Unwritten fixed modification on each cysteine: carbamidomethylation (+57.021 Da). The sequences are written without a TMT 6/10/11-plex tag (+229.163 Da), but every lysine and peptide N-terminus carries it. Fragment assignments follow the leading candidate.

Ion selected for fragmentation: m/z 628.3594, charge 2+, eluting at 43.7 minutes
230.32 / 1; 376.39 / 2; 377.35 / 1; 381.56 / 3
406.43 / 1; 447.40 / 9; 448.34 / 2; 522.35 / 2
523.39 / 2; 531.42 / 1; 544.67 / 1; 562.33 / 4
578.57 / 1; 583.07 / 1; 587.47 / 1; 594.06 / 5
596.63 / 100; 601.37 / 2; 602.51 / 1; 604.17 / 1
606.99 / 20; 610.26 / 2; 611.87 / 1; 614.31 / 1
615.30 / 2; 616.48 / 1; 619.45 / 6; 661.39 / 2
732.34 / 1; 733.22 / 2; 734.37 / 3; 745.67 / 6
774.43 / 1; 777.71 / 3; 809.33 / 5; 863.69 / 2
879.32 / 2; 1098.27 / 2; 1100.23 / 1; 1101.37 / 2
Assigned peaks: 376.39 y1 +K; 447.40 y2 +A; 562.33 y3 +D; 879.32 y6 +FAV; 809.33 b5; 619.45 prec-H2O++; 448.34 y2 isotope
Shortlist: {"M(ox)FAVDAK": "90%"}
Mods: oxidation on M1; Molecular formula: C51[13C]8H96N10[15N]2O15S; Theoretical neutral mass: 1254.7048 Da; Share of listed intensity explained: 14%; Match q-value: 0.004; Organism: Homo sapiens; Measured neutral mass: 1254.704 Da

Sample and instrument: Biological source: Homo sapiens. Experimental condition: run type: fraction series; material: hiPSC-derived pancreatic endocrine cells and adult pancreatic islets (mixed in TMT pool); extract: basic pH reversed-phase peptide fraction. Proteolysis was carried out with trypsin. Mass spectrometer Orbitrap Fusion, fragmentation CID. The fragment scans are low resolution (about ±0.5 m/z).